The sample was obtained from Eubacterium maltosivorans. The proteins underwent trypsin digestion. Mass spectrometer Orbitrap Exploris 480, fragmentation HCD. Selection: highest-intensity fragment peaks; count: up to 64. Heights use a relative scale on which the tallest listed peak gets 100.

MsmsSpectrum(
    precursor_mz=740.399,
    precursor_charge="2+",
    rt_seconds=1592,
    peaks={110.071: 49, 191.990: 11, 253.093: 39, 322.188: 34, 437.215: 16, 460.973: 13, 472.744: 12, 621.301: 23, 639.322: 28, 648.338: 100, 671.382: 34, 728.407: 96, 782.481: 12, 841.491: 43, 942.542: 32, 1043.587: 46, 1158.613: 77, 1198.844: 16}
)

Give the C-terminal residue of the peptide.
That is arginine (R).

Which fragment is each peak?
y7 671.382
y8 728.407
y9 841.491
y10 942.542
y11 1043.587
y12 1158.613
y13²⁺ 648.338
b3 322.188
b4 437.215
b6-H2O 621.301
int HD 253.093
immonium H 110.071

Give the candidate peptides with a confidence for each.
AIHDTTLGPALGGTR, near certain, 99%

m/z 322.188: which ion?
The peak at m/z 322.188 belongs to b3, i.e. the first 3 residues (AIH), charge 1+.

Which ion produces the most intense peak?
The ion y13²⁺ gives the peak at m/z 648.338; it corresponds to the last 13 residues (HDTTLGPALGGTR), charge 2+.